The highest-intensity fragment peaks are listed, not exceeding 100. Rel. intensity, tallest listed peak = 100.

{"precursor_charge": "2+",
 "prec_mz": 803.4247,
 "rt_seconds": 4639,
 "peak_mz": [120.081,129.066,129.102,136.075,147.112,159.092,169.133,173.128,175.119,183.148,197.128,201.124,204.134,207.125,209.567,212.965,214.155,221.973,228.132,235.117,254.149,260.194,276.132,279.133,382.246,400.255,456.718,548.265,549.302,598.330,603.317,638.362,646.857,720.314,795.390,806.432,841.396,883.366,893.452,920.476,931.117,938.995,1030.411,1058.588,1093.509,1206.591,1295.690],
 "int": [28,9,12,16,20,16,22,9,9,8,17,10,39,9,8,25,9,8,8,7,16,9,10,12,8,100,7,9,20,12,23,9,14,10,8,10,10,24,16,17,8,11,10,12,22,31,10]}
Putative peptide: [Formyl]-VWPHGDYPLIPVGK (moderate, 75%)
Identified fragments:
ion	m/z
y1-18	129.10
Imm-Y	136.08
y1	147.11
Imm-W	159.09
int. PV-28	169.13
int. PV	197.13
y2	204.13
int. PH-28	207.13
int. PH	235.12
int. PVG	254.15
y4-18	382.25
y4	400.26
b4	548.27
y11(2+)	598.33
y12(2+)	646.86
b6	720.31
b7	883.37
y10	1058.59
b9	1093.51
b10	1206.59

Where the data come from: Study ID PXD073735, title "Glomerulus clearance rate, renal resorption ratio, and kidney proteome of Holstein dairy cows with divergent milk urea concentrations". The sample was prepared from Bos taurus. Sample details: strain: German Holstein; material: kidney cortex and medulla; medium: total mixed ration, 15% crude protein. The sample was digested using trypsin. Instrument for these spectra: Q Exactive HF.